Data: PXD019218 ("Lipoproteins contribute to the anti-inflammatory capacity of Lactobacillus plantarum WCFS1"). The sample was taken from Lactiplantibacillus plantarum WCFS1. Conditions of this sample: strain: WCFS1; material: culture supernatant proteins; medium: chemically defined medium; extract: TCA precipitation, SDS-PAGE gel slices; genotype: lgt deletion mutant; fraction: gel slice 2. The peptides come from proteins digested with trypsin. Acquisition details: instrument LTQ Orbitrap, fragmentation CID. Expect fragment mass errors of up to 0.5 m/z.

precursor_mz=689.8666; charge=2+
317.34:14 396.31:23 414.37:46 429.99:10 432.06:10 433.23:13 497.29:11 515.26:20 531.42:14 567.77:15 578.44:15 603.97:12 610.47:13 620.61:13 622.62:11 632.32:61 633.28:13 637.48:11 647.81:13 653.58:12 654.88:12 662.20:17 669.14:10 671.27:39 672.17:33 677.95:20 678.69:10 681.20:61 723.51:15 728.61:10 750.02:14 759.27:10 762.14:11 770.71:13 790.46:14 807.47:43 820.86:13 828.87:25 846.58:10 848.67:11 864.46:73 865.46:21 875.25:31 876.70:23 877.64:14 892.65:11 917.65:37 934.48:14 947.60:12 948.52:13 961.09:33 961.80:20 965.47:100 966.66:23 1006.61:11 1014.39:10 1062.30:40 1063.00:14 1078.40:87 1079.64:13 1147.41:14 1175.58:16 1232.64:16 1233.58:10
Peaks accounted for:
317.34: y3+
807.47: y7+
864.46: y8+
965.47: y9+
1078.40: y10+
603.97: y11++
632.32: y12++
414.37: b4+
515.26: b5+
1175.58: b11+
1232.64: b12+
396.31: b4-H2O+
497.29: b5-H2O+
681.20: prec-H2O++
865.46: y8+ isotope
966.66: y9+ isotope
1233.58: b12+ isotope
Possible identities:
- DGKLTGFEVDLGK	near certain
Modifications: none | Molecular formula: C61H99N15O21 | Precursor mass error: +3.4 ppm | Intensity explained: 46% | Cleavages seen: 9 of 12 | Measured neutral mass: 1377.719 Da | Order not shown by the fragments: F7-D10